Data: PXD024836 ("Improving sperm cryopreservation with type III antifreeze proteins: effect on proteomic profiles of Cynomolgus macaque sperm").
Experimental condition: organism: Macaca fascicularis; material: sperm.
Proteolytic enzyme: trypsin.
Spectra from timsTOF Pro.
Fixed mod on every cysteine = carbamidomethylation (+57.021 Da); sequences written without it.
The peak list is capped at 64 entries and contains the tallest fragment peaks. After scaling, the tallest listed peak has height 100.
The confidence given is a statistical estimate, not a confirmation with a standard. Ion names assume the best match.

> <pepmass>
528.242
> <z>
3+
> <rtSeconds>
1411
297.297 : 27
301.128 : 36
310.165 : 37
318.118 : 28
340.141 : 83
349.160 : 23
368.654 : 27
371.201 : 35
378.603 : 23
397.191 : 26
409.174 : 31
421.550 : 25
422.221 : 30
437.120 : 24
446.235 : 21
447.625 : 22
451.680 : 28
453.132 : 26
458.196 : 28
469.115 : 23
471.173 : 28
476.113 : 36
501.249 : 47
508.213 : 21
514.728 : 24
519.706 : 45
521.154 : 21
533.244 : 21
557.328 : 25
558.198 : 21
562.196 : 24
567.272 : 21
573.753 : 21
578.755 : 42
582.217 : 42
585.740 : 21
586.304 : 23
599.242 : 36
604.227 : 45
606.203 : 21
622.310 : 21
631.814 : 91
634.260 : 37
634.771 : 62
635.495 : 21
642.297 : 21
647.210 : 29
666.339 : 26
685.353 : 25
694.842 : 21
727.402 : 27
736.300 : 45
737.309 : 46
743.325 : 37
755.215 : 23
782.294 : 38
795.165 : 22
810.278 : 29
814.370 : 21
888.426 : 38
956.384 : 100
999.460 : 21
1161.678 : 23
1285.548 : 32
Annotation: 599.242 = y4+, 736.300 = y5+ +H, 368.654 = y5++, 956.384 = y7+ +GY, 578.755 = y9++ +SL, 1285.548 = y10+ +E, 743.325 = y12++ +SL, 582.217 = y4-NH3+, 634.260 = y10-H2O++, 666.339 = b7-H2O+
Peptide call: PSLESLGYHCEYK
Assignment confidence: 99%
PTMs: only the fixed ones
Formula: C70H103N17O23S
Theoretical neutral mass: 1581.7133 Da
Precursor neutral mass: 1581.704 Da
Residues whose order the peaks leave open: S2-L3, S5-L6, G7-Y8, C10-K13